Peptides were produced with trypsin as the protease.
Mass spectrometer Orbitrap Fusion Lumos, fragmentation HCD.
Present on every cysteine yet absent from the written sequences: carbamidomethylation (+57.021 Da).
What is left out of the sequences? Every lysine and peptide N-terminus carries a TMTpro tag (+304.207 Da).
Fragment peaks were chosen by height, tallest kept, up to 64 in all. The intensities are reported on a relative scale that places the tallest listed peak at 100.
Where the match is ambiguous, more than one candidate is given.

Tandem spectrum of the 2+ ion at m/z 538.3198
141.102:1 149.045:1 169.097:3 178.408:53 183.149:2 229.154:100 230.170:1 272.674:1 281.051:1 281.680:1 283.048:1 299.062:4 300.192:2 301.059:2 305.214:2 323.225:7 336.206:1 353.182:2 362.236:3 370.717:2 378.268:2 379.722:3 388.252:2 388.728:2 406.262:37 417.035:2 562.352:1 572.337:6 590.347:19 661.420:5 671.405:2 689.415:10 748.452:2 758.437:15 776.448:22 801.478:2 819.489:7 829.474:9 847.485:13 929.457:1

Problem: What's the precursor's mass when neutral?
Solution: Computed: 1074.625 Da. Method: (m/z − 1.00728) × 2.

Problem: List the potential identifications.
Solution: TPSVSAPL
Confidence: 99%

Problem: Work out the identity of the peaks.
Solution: y2 229.15; b1 406.26; b5 776.45; b3 590.35; b5-H2O 758.44; b6 847.49; b4 689.42; b6-H2O 829.47; a6 819.49; b3-H2O 572.34; a4 661.42; internal AP 169.10; a5 748.45; y3 300.19; a1 378.27; cleaved tag 305.21; b4-H2O 671.41; internal AP-CO 141.10; a3 562.35

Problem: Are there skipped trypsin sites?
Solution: Missed sites: 0.

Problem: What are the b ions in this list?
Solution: b1, b3, b4, b5 and b6.

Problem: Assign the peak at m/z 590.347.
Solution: It is b3 at m/z 590.347: the first 3 residues (TPS), charge 1+.